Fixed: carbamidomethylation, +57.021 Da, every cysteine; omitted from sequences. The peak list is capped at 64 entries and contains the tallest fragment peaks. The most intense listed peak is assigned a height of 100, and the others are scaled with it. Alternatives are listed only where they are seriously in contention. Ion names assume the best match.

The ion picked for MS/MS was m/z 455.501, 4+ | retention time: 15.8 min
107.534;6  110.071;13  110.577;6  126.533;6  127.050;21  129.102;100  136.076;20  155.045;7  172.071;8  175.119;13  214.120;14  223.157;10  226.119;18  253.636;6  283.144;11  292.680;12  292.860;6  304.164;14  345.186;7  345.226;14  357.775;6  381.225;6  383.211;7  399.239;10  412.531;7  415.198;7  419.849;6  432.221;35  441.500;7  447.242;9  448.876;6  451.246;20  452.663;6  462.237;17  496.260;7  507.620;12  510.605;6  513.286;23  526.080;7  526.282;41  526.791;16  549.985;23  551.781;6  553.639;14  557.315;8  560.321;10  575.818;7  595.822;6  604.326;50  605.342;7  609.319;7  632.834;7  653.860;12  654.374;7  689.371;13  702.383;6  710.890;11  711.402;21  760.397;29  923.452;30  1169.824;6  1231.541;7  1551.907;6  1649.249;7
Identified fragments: 175.119 -> y1 | 304.164 -> y2 | 432.221 -> y3 | 560.321 -> y4 | 689.371 -> y5 | 345.186 -> y5^2 | 760.397 -> y6 | 923.452 -> y7 | 462.237 -> y7^2 | 526.282 -> y8^2 | 575.818 -> y9^2 | 604.326 -> y10^2 | 653.860 -> y11^2 | 710.890 -> y12^2 | 549.985 -> y14^3 | 172.071 -> b2 | 399.239 -> b4 | 513.286 -> b5 | 415.198 -> y3-NH3 | 595.822 -> y10-NH3^2 | 702.383 -> y12-NH3^2 | 155.045 -> b2-NH3 | 283.144 -> b3-NH3 | 381.225 -> b4-H2O | 496.260 -> b5-NH3 | 557.315 -> b11-NH3^2 | 451.246 -> parent-NH3^4 | 214.120 -> int. VN | 136.076 -> Y immonium
Sequence: GNKVNVGVKYAEKQER (confidence 0.99)
Modified residues: none
Chemical formula: C78H131N25O25
Intensity explained: 53%
Bonds covered: 13 of 15
From protein: Calponin-1 (CNN1, P51911)
Position in protein: 135-150
Measured neutral mass: 1817.975 Da

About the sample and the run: The sample derives from Homo sapiens. Proteolysis: trypsin. The fragments were produced by HCD.